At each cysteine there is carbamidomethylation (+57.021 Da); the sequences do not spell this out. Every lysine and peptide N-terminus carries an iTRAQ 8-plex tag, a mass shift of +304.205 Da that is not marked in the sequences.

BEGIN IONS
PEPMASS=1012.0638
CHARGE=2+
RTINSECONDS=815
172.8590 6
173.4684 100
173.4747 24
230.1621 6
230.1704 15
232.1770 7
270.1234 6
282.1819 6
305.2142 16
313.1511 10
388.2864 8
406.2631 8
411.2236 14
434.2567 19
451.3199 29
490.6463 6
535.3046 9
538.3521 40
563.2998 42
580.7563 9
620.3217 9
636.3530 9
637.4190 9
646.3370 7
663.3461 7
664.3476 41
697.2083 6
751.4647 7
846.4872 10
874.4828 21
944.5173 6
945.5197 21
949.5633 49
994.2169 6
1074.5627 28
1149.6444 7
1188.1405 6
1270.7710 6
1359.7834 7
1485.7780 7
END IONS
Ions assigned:
* 451.3199 = y1 +K
* 538.3521 = y2 +S
* 637.4190 = y3 +V
* 751.4647 = y4 +N
* 949.5633 = y6 +PT
* 1149.6444 = y8 +AE
* 1359.7834 = y10 +PL
* 434.2567 = b1 +E
* 563.2998 = b2 +E
* 664.3476 = b3 +T
* 874.4828 = b5 +PL
* 945.5197 = b6 +A
* 1074.5627 = b7 +E
* 1485.7780 = b11
* 646.3370 = b3-H2O
* 406.2631 = a1
* 535.3046 = a2
* 636.3530 = a3
* 846.4872 = a5
* 282.1819 = int. PLA
* 313.1511 = int. PTN
* 411.2236 = int. PLAE
* 305.2142 = cleaved tag
Best candidate: EETPLAEPTNVSK
How sure: 0.99
PTMs: only the fixed ones | Molecular formula: C74[13C]14H147N21[15N]2O30 | Monoisotopic mass: 2022.1095 Da | Matched intensity: 64% | Bond coverage: 10 of 12 | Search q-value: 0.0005 | Protein match: Cruciform DNA-recognizing protein 1 (CRP1, P38845) | Location: 180-192 | Precursor neutral mass: 2022.113 Da | Stretches of unproven order: P4-L5, P8-T9

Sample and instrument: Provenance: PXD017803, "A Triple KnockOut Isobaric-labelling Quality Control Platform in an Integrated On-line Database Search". Species sampled: Saccharomyces cerevisiae. Digestion was done with trypsin. Fragmentation was done with HCD.